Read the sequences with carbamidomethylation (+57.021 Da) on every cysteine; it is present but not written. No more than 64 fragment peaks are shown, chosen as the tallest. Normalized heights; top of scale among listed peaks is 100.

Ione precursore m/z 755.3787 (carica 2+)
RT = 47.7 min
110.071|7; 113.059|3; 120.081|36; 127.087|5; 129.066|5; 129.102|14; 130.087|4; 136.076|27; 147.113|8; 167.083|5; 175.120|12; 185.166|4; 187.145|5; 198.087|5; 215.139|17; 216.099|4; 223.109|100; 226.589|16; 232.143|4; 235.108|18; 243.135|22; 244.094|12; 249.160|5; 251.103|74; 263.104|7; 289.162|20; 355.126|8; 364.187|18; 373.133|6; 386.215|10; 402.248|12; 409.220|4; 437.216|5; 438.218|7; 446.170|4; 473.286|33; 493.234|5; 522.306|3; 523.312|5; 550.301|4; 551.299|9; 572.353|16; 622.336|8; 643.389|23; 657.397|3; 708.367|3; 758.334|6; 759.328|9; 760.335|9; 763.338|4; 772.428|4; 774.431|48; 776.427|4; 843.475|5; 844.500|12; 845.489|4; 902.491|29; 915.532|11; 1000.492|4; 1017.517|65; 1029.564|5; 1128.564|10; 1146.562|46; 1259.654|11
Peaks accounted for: y1 +R (175.12) | y2 +G (232.14) | y3 +G (289.16) | y4 +L (402.25) | y5 +A (473.29) | y6 +V (572.35) | y7 +A (643.39) | y8 +M (774.43) | y9 +Q (902.49) | y10 +N[Deamidated] (1017.52) | y11 +E (1146.56) | y12 +L (1259.65) | b2 +SY (251.10) | b3 +L (364.19) | b4 +E (493.23) | y10-17 (1000.49) | a2 (223.11) | LE-28 internal (215.14) | N[Deamidated]Q-28 internal (216.10) | LE internal (243.14) | N[Deamidated]Q internal (244.09) | N[Deamidated]QMA internal (446.17) | immonium Y (136.08)
Assignment: SYLEN[Deamidated]QMAVALGGR, very strong, 98%
Modified residues: deamidation on N5 | Chemical formula: C64H104N18O22S | Precursor mass error: +8.9 ppm | Backbone bonds with an ion: 12 of 13 | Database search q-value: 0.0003 | Order not fixed by the main ion series: S1-Y2

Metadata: Derived from Arabidopsis thaliana. The sample: strain: Col-0; genotype: wild type; treatment: 15N metabolic labelling. The sample was digested using trypsin. These are HCD spectra acquired on Orbitrap Exploris 240.